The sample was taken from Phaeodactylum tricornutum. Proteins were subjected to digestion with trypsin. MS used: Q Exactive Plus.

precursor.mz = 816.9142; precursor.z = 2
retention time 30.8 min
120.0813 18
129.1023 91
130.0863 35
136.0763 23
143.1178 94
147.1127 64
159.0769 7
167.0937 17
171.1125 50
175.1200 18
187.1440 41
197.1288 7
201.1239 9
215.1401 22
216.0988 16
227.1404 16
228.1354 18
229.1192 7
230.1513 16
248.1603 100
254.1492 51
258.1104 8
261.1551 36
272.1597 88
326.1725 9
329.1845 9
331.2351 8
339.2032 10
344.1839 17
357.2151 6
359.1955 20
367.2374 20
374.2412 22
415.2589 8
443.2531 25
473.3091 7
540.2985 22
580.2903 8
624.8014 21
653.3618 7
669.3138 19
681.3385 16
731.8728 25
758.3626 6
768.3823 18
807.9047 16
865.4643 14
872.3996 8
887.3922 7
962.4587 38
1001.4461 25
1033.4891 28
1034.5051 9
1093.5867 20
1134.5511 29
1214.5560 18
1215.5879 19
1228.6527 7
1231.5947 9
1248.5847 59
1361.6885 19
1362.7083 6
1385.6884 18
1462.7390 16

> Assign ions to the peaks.
y2 248.1603, a2 143.1178, y1-H2O 129.1023, b3 272.1597, y1 147.1127, y10 1248.5847, b3-H2O 254.1492, b2 171.1125, internal IT-CO 187.1440, y7 962.4587, y1-NH3 130.0863, y9 1134.5511, y8 1033.4891, y12 2+ 731.8728, imm(Y) 136.0763, internal IT 215.1401, y10 2+ 624.8014, y3-H2O 359.1955, b10 1093.5867, b4-H2O 367.2374, y11 1361.6885, y5 669.3138, b12 1385.6884, y6 768.3823, internal IN 228.1354, y2-H2O 230.1513, internal NT 216.0988, p-H2O 2+ 807.9047, y12 1462.7390, y11 2+ 681.3385, b8 865.4643, internal VE-CO 201.1239, internal TIN 329.1845, internal IT-H2O 197.1288, internal VE 229.1192, b7-H2O 653.3618

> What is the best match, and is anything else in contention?
GITINTAH[+57.0215]VEYETK
Est. probability: 90%
Competing matches: none